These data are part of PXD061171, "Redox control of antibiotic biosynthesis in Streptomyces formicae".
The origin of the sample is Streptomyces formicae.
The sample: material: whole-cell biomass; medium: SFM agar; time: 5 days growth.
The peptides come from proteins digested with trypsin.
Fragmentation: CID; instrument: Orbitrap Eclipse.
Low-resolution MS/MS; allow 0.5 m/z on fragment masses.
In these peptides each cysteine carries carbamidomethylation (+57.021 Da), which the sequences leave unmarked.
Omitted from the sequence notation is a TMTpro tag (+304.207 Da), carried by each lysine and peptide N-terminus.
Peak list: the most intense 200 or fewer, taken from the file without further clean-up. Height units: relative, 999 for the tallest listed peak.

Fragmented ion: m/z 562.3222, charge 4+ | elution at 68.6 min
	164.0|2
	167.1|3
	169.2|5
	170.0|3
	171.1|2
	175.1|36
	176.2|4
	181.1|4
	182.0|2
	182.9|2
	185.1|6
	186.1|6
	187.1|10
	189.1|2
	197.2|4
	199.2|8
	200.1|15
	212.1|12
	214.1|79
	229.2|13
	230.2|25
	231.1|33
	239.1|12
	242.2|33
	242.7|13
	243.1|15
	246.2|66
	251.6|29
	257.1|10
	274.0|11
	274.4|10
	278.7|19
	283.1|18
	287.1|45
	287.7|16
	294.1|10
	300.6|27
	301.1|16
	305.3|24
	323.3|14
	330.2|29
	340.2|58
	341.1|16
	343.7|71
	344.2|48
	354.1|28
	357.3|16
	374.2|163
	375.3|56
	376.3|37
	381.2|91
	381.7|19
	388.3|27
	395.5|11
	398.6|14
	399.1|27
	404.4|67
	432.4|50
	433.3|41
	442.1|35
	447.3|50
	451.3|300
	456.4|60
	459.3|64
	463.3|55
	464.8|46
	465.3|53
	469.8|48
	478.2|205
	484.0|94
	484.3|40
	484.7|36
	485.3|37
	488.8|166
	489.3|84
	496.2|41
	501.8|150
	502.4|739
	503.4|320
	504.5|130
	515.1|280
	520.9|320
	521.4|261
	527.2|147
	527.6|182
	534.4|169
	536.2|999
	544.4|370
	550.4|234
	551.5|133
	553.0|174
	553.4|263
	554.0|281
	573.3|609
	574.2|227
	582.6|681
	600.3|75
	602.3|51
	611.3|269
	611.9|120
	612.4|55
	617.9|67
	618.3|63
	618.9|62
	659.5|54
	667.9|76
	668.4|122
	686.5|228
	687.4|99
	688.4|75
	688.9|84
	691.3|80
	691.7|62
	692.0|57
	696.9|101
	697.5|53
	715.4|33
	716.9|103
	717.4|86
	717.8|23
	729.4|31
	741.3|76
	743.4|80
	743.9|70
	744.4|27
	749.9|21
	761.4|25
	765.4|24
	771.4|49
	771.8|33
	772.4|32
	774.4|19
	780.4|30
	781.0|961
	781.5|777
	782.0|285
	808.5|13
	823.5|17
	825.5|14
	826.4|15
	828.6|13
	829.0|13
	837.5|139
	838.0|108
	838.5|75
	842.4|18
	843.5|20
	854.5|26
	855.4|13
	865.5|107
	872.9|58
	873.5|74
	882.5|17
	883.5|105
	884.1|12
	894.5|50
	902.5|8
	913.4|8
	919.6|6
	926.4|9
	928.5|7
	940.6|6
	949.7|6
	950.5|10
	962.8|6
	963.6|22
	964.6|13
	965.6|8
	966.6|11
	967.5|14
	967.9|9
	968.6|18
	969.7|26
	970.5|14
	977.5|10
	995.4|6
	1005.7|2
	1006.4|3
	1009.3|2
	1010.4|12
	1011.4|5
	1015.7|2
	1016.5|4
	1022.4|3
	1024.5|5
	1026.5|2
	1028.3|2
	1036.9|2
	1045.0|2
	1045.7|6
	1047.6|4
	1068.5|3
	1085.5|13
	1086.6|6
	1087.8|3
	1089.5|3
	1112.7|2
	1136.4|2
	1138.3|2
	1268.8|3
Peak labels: y1 +R at 175.1; y2 +A at 246.2; y3 +Q at 374.2; y4 +Q at 502.4; y5 +A at 573.3; y6 +L at 686.5; y9++ +GGQ at 464.8; b4 at 659.5; b9++ at 611.3; b11++ +PG at 688.9; b12++ +G at 716.9; b13++ +Q at 781.0; b14++ +L at 837.5; y6-H2O or y13-H2O++ at 668.4; y3 M+1 at 375.3; y4 M+1 at 503.4; y5 M+1 at 574.2; y6 M+1 at 687.4
Sequence: AVALPHINTPGGQLAQQAR
Conf.: confident, 99%
Mods: only the fixed ones
Elemental formula: C92[13C]7H165N29[15N]2O28
Explained intensity: 28%
Bonds covered: 11 of 18
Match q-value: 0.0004
Species: Streptomyces formicae
Residues whose order the peaks leave open: A1-L4, P5-T9